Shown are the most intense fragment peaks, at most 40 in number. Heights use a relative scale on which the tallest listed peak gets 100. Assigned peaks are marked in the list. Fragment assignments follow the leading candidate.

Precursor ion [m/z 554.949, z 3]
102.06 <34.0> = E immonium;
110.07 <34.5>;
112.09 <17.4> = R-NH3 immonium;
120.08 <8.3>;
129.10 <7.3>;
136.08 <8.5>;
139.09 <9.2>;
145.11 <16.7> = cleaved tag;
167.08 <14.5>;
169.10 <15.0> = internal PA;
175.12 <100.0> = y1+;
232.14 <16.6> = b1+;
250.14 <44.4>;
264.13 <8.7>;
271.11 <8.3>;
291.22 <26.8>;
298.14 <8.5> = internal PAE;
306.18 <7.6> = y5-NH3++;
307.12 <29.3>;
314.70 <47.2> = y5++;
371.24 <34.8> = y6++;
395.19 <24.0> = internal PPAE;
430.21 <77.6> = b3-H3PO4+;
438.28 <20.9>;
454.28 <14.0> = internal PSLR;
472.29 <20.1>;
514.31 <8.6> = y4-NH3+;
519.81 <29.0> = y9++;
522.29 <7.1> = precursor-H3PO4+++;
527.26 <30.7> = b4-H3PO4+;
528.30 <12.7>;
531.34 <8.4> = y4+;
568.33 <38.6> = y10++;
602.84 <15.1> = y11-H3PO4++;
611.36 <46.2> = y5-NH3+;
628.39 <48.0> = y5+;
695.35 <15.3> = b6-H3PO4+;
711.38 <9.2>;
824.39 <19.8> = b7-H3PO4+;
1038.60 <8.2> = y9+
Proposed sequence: (+144.10)-SES(+79.97)PPAELPSLRR - 98%
Chemical formula: C65[13C]3H116N20[15N]O25P | Intensity explained: 72% | Cleavages seen: 7 of 12 | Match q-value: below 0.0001 | Species: Mus musculus | Observed mass: 1661.825 Da | Stretches of unproven order: E2-S3, P5-E7, S10-R12

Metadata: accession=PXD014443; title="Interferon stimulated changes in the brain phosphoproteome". The analysed material came from Mus musculus. Urea/thiourea lysis, reduction/alkylation, trypsin digestion, 4-plex iTRAQ labelling, phosphopeptide enrichment into single, multi and non-phosphorylated pools, offline HILIC fractionation (10 fractions), DDA on Q Exactive Plus. Recorded for this sample: material: primary astrocytes; extract: singly phosphorylated peptides; fraction: 2. Digestion protease: trypsin.